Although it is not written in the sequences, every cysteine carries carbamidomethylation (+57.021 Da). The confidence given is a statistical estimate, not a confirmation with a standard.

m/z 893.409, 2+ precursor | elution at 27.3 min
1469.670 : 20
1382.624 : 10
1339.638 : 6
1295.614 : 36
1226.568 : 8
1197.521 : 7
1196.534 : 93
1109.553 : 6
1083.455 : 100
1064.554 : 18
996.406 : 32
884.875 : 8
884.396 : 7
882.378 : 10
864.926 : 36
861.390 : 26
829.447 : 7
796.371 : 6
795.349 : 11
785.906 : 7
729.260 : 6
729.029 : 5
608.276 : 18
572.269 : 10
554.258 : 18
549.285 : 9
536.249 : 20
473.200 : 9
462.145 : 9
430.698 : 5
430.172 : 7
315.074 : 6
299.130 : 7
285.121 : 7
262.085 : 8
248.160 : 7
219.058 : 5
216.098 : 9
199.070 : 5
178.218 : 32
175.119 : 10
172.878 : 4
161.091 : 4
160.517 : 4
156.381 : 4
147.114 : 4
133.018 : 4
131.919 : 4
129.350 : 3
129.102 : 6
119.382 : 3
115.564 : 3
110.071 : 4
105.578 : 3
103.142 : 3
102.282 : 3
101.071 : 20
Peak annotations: 175.119 y1 +R; 536.249 y4 +TME; 795.349 y6 +CV; 882.378 y7 +S; 1083.455 y9 +SN; 1196.534 y10 +I; 1295.614 y11 +V; 1382.624 y12 +S; 1469.670 y13 +S; 299.130 b3-H2O; 473.200 b5-H2O; 572.269 b6-H2O; 161.091 a2; 884.396 precursor-H2O 2+; 216.098 int SQ; 101.071 imm. Q; 1197.521 y10 isotope
ID: TSQSSVISNSCVTMER - 0.99
Chemical formula: C69H120N22O29S2
Intensity explained: 51%
Backbone bonds with an ion: 9 of 15
Precursor neutral mass: 1784.803 Da

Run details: Sample details: run type: standard; material: synthetic tryptic peptide pool. MS2 spectra: HCD, acquired on Orbitrap Fusion ETD. The sample consists of synthetic peptides.